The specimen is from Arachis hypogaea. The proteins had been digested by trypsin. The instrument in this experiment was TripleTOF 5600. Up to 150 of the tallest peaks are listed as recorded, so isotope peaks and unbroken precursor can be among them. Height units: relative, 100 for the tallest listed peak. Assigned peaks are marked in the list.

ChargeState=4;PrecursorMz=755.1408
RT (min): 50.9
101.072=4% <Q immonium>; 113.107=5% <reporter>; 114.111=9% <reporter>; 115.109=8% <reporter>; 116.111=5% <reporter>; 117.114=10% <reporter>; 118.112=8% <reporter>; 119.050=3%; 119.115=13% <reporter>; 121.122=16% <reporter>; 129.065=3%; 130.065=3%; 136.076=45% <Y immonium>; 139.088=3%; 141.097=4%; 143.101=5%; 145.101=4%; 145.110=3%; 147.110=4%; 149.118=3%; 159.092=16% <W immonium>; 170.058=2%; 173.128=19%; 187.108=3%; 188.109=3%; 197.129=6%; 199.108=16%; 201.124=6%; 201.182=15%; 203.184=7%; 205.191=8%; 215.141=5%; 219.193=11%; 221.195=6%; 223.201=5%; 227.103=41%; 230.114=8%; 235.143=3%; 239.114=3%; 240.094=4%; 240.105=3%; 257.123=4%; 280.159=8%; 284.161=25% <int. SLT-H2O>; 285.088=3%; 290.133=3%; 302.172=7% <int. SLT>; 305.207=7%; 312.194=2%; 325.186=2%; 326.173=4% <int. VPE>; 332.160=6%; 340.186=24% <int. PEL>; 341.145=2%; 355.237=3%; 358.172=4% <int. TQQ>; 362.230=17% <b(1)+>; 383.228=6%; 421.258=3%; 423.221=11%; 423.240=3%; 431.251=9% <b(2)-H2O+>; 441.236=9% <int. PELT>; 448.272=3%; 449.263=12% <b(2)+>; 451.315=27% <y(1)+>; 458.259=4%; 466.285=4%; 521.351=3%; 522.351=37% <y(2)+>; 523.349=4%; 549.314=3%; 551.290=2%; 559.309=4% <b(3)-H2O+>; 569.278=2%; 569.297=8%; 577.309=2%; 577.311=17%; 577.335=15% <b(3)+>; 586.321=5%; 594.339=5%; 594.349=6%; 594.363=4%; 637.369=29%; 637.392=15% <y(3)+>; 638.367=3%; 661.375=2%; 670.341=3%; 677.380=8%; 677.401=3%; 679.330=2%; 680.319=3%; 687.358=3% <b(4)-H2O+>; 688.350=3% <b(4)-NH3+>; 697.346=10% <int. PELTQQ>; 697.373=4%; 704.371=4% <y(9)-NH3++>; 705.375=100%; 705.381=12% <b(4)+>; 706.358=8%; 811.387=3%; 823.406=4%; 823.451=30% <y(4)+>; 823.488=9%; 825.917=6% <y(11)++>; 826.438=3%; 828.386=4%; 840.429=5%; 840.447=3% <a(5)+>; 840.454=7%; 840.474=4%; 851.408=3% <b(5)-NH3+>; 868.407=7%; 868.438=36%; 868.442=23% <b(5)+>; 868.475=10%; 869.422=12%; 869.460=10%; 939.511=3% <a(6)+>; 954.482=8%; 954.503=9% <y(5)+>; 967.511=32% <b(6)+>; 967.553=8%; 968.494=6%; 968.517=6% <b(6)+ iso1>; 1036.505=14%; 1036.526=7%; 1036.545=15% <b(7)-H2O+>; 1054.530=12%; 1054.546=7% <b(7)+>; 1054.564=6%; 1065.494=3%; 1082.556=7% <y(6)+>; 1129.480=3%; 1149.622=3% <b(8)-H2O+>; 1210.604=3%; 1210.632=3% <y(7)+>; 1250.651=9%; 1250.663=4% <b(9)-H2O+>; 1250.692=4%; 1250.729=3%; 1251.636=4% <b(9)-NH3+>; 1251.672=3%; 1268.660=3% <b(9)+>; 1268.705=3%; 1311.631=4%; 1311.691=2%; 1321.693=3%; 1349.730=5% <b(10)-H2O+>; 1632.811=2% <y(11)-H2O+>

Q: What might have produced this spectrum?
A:
1. [+304.2054]-GSQQYVSLTVPELTQQMWDAK[+304.2054] (prob. 99%)